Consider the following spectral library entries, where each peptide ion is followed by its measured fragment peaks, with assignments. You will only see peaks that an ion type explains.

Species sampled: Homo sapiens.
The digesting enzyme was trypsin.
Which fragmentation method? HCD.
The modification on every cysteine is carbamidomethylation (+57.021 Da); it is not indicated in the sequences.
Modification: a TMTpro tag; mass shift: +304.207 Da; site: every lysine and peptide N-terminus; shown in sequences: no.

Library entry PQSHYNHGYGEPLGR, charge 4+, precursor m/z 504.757
    110.071|100 = Imm-H
    136.076|44 = Imm-Y
    158.092|5 = y1-NH3
    175.119|13 = y1
    183.149|11 = internal-PL-CO
    187.071|3 = internal-GE
    193.097|11 = internal-GY-CO
    195.088|4 = internal-HG
    211.144|5 = internal-PL
    215.114|6 = y2-NH3
    221.092|5 = internal-GY
    221.642|19 = y4^2+
    225.098|5 = internal-SH
    232.141|13 = y2
    252.109|3 = internal-NH
    278.113|4 = internal-YN
    305.216|23 = tag ion
    345.225|17 = y3
    377.713|13 = b4^2+
    390.200|11 = b7^3+
    390.534|15 = b7^3+ iso1
    409.207|10 = b8^3+
    415.172|4 = internal-HYN
    424.265|3 = y4-H2O
    425.250|10 = y4-NH3
    442.277|64 = y4
    459.243|8 = b5^2+
    482.567|6 = b10^3+
    502.333|3 = a2
    507.261|5 = b6-H2O^2+
    516.265|34 = b6^2+
    530.328|12 = b2
    584.796|5 = b7^2+
    599.350|4 = b3-H2O
    604.796|5 = b8-NH3^2+
    610.330|4 = y6-H2O
    613.307|15 = b8^2+
    617.360|17 = b3
    628.340|33 = y6
    754.418|7 = b4
    791.404|11 = y7
    848.422|15 = y8
    917.481|3 = b5
    1099.531|3 = y10
Assignment confidence: high, 99%

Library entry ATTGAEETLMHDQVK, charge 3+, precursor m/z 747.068
    110.071|100 = Imm-H
    241.112|7 = internal-MH-CO
    253.093|22 = internal-HD
    259.093|10 = internal-EE
    269.106|11 = internal-MH
    305.215|17 = tag ion
    348.257|6 = a1
    376.252|21 = b1
    381.151|8 = internal-HDQ
    384.132|9 = internal-MHD
    451.321|80 = y1
    465.770|38 = y5^2+
    477.299|13 = b2
    480.218|9 = internal-HDQV
    531.289|6 = y6^2+
    550.389|38 = y2
    578.347|17 = b3
    635.369|32 = b4
    660.435|7 = y3-H2O
    661.419|23 = y3-NH3
    678.450|38 = y3
    706.405|59 = b5
    781.377|20 = b12^2+
    793.473|75 = y4
    835.447|49 = b6
    845.402|12 = b13^2+
    930.531|48 = y5
    964.490|37 = b7
    1047.527|32 = b8-H2O
    1061.575|19 = y6
    1065.537|45 = b8
    1160.611|15 = b9-H2O
    1174.655|6 = y7
    1178.622|34 = b9
    1275.706|6 = y8
    1309.662|22 = b10
Assignment confidence: high, 99%